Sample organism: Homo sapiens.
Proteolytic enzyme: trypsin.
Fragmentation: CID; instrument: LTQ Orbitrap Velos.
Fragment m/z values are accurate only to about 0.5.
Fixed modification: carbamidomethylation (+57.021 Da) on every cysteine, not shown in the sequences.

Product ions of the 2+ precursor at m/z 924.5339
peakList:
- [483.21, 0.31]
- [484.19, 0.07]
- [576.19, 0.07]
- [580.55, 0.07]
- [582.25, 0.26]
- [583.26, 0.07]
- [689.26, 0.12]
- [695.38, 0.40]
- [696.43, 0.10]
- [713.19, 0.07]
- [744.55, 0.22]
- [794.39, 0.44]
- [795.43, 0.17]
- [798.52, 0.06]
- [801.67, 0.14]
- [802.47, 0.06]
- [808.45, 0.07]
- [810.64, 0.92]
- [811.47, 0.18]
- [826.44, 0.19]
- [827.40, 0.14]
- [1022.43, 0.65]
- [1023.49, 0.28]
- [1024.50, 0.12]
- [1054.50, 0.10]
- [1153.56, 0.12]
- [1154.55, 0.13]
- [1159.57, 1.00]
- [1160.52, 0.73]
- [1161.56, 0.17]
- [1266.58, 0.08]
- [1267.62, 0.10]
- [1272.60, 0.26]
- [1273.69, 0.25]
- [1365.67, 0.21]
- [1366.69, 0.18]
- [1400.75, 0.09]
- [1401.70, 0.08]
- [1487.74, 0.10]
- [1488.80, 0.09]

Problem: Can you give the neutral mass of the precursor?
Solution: Take the m/z, subtract 1.00728, multiply what remains by 2, and you get 1847.053 Da.

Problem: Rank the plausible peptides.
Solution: LDK[Label:2H(4)]SQIHDIVLVGGSTR[Label:13C(6)]
Match confidence: 0.99
Close rivals: none found

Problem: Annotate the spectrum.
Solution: y5 at 483.21 | y5 M+1 at 484.19 | b5 at 576.19 | y11^2+ at 580.55 | y6 at 582.25 | y6 M+1 at 583.26 | b6 at 689.26 | y7 at 695.38 | y7 M+1 at 696.43 | y14^2+ at 744.55 | y8 at 794.39 | y8 M+1 at 795.43 | a7 at 798.52 | b7-H2O at 808.45 | y15^2+ at 810.64 | b7 at 826.44 | y10 at 1022.43 | y10 M+1 at 1023.49 | b9 at 1054.50 | b10 at 1153.56 | y11 at 1159.57 | y11 M+1 at 1160.52 | b11 at 1266.58 | y12 at 1272.60 | y12 M+1 at 1273.69 | b12 at 1365.67 | b12 M+1 at 1366.69 | y13 at 1400.75 | y13 M+1 at 1401.70 | y14 at 1487.74 | y14 M+1 at 1488.80